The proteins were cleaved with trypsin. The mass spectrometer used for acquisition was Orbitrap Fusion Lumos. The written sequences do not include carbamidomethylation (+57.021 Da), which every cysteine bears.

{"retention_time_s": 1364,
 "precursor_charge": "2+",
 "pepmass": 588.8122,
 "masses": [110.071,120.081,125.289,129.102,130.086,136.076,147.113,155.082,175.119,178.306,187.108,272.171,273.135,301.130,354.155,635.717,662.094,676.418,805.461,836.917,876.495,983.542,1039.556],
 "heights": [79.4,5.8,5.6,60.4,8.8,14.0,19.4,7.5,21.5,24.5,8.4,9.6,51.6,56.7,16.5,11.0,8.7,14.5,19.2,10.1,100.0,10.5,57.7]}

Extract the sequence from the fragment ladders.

Precursor: m/z 588.8122; charge: 2+; neutral mass: 1175.610 Da.

y-ion ladder, read starting at the C-terminus, from H2O plus a proton (19.018):
y1 175.119: +156.101 = R
y2 272.171: +97.052 = P
y(n) 676.418: +404.247 = unidentified residues
y(n) 805.461: +129.043 = E
y(n) 876.495: +71.034 = A
y(n) 1039.556: +163.061 = Y
From the last y ion up to MH+: 137.06 = H

These steps get as far as HYAE<404.247>PR, leaving the gaps open.

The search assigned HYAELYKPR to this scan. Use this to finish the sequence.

404.247 Da is LYK, whose residues add up to 404.242.
Calculated mass 1175.609 Da; observed 1175.610 Da.

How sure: 0.99
Peaks accounted for: 110.071 [immonium H]; 136.076 [immonium Y]; 175.119 [y1+]; 272.171 [y2+]; 273.135 [a2+]; 301.130 [b2+]; 354.155 [b3-H2O+]; 676.418 [y5+]; 805.461 [y6+]; 876.495 [y7+]; 1039.556 [y8+]